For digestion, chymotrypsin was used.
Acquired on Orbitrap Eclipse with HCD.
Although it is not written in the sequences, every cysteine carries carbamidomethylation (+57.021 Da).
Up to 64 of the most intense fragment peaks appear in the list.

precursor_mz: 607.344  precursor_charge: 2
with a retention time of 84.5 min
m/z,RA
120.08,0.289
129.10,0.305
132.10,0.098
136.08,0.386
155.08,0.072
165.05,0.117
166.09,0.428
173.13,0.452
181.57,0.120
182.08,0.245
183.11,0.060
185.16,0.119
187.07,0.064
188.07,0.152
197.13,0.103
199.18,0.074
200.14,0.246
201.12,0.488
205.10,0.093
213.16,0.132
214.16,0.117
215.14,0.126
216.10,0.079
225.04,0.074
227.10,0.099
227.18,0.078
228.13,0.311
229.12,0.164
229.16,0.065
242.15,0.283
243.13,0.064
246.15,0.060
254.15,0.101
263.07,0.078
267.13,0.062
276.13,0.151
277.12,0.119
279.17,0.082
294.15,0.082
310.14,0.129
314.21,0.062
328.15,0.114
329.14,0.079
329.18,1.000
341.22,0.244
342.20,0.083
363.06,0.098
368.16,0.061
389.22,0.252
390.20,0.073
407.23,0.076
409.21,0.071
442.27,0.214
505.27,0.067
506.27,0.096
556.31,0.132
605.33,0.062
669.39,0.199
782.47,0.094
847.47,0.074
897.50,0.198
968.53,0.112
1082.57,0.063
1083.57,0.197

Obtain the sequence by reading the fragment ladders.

The precursor at m/z 607.344 with charge 2+ has a neutral mass of 1212.673 Da.

b series, N-terminal residue first, counted from a proton (1.007):
b2 200.14: +199.13 = perhaps A + K (order unknown)
b3 329.18: +129.04 = E
b5 556.31: +227.13 = perhaps A + R, or L/I + N, or Q + V (order unknown)
b6 669.39: +113.08 = L/I
b7 782.47: +113.08 = L/I
b8 897.50: +115.03 = D
b9 968.53: +71.03 = A
b10 1082.57: +114.04 = N
Difference between MH+ less water and the last b ion: 113.10 = L/I

That gives (199.13 Da)E(227.13 Da)LLDANL; these steps do not settle the rest. Leu and Ile weigh the same, so both are written L.

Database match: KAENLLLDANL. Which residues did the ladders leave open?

199.13 = KA (calculated 199.132)
227.13 = NL (calculated 227.127)
Total: 1212.671 Da calculated, 1212.673 Da from the precursor.

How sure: firm
Identified fragments:
y1	132.10
b2-NH3	183.11
b2	200.14
y2-H2O	228.13
y2-NH3	229.12
y2	246.15
b3	329.18
int(NLL)	341.22
int(LLD)	342.20
b5	556.31
b6	669.39
b7	782.47
b8	897.50
b9	968.53
b10	1082.57